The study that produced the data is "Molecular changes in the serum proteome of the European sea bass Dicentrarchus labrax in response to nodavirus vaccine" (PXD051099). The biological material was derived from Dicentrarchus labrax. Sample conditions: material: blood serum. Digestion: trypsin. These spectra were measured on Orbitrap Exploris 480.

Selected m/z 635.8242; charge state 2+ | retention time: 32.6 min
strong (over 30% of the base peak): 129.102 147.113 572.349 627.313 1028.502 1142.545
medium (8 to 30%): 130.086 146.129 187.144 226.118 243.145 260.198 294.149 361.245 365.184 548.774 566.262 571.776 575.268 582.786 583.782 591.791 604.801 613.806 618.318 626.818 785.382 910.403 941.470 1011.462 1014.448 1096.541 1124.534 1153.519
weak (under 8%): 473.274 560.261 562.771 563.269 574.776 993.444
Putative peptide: KNSGVTWDTLK, carrying a sodium ion in place of a proton (+21.982 Da) at an undetermined site (90%)
Observed mass: 1269.634 Da
Peak identities:
- y1, 147.113
- y2, 260.198
- y3, 361.245
- y6, 785.382
- y8, 941.470
- y9, 1028.502
- y10, 1142.545
- y10 2+, 571.776
- b2, 243.145
- b8, 910.403
- b10, 1124.534
- b10 2+, 562.771
- y1-H2O, 129.102
- y1-NH3, 130.086
- b2-NH3, 226.118
- b9-H2O, 993.444
- a10, 1096.541
- precursor-H2O 2+, 626.818
- precursor-NH3 2+, 627.313
- b10 2+ iso1, 563.269